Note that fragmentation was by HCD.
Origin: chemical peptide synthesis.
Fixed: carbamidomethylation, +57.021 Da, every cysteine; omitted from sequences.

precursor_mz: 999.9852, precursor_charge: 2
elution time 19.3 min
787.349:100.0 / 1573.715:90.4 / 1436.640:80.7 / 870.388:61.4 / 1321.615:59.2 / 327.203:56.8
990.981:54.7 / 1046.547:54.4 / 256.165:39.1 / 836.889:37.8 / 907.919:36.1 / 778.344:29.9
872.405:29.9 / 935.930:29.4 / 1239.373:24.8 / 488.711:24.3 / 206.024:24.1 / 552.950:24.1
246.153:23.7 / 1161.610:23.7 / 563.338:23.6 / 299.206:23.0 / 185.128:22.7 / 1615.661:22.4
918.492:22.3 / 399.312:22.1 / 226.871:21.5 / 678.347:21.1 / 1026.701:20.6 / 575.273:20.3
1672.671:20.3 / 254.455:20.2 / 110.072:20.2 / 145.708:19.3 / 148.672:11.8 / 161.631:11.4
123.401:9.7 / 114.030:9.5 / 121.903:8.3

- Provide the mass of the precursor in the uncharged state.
  Subtract 1.00728 from the m/z and multiply the result by 2: 1997.956 Da.

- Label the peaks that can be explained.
  110.07 -> imm. H | 185.13 -> b2 | 256.17 -> b3 | 299.21 -> a4 | 327.20 -> b4 | 563.34 -> b6 | 678.35 -> b7 | 778.34 -> y13-H2O^2+ | 787.35 -> y13^2+ | 836.89 -> y14^2+ | 870.39 -> b16^2+ | 872.41 -> y15^2+ | 907.92 -> y16^2+ | 918.49 -> y8 | 990.98 -> parent-H2O^2+ | 1046.55 -> y9 | 1321.62 -> y11 | 1436.64 -> y12 | 1573.72 -> y13

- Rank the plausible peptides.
  LAAAVHDCDQSQTARDLK
Chance of being right: 99%
Competing matches: -

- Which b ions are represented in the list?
  b2, b3, b4, b6, b7 and b16.

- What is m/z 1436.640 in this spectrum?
  Ion: y12. m/z: 1436.640. Corresponds to the last 12 residues (DCDQSQTARDLK), charge 1+.